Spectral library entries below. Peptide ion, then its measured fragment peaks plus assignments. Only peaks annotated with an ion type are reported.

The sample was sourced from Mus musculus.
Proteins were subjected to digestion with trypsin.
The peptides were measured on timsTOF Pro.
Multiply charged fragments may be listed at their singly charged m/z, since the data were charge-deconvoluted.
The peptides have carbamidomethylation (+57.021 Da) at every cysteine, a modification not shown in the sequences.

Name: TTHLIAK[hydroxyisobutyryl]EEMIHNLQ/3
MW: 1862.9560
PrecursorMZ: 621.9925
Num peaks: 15
382.195 21 int. MIH
426.252 44 b_7^2
490.779 18 b_8^2
494.229 15 y_4-NH3
511.265 59 y_4
546.290 24 b_9-H2O^2
566.333 59 b_5
624.343 43 y_5
637.368 74 b_6
745.889 15 b_12^2
755.384 73 y_6
851.508 38 b_7
884.433 26 y_7
996.436 13 y_8-NH3
1109.583 100 b_9
Confidence: 90%

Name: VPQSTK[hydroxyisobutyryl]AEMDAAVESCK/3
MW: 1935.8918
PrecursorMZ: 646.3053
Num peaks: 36
307.143 3 y_2
318.112 3 int. MDA
358.107 3 int. EMD-H2O
376.118 6 int. EMD
394.176 17 y_3
412.218 2 b_4
447.154 7 int. AEMD
455.238 3 b_8-H2O^2
513.268 7 b_5
523.218 61 y_4
622.289 2 y_5
693.324 86 y_6
699.367 3 int. PQSTK[hydroxyisobutyryl]A
709.388 10 b_6-H2O
727.398 40 b_6
764.361 56 y_7
770.445 2 a_7
780.427 8 b_7-H2O
798.435 55 b_7
879.388 70 y_8
909.469 8 b_8-H2O
927.480 100 b_8
1010.429 51 y_9
1040.505 7 b_9-H2O
1058.517 22 b_9
1121.459 2 y_10-H2O
1139.470 7 y_10
1155.535 14 b_10-H2O
1173.547 68 b_10
1192.495 2 y_11-H2O
1210.519 4 y_11
1226.576 8 b_11-H2O
1297.613 7 b_12-H2O
1315.619 38 b_12
1414.690 9 b_13
1424.638 2 y_12
Confidence: 85%